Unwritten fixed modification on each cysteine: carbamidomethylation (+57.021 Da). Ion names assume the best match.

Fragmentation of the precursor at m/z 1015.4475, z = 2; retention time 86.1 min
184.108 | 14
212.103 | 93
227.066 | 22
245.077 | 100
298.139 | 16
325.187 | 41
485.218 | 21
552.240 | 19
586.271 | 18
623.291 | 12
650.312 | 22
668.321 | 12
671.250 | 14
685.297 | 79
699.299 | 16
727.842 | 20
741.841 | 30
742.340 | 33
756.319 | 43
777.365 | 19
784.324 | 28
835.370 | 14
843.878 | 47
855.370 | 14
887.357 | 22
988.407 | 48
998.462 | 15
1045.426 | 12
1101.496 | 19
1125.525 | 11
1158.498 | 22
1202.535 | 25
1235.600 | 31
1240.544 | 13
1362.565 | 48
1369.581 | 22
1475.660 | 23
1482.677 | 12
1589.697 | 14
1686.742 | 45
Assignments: 699.299 (y6) | 756.319 (y7) | 887.357 (y8) | 988.407 (y9) | 1101.496 (y10) | 1202.535 (y11) | 1362.565 (y12) | 1475.660 (y13) | 1589.697 (y14) | 1686.742 (y15) | 843.878 (y15^2) | 245.077 (b2) | 668.321 (b6) | 835.370 (y15-NH3^2) | 227.066 (b2-H2O) | 650.312 (b6-H2O) | 1125.525 (b10-H2O) | 184.108 (internal PN-CO) | 212.103 (internal PN) | 325.187 (internal PNL) | 485.218 (internal PNLC)
Proposed sequence: EDVPNLCTITMGHDEIAD
Probability correct: 0.99
PTMs: only the fixed ones; Chemical formula: C83H132N22O33S2; Calculated monoisotopic mass: 2028.8769 Da; Share of listed intensity explained: 62%; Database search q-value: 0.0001; Organism: Giardia intestinalis; Measured neutral mass: 2028.880 Da

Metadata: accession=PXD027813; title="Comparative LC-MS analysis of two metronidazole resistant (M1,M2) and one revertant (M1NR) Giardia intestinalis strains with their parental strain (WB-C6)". Species sampled: Giardia lamblia ATCC 50803. Conditions of this sample: material: trophozoite cells; medium: TYI-S-33; strain: WB-C6; genotype: parental, metronidazole sensitive. Protease: trypsin. The spectra come from Q Exactive Plus, and fragmentation was by HCD.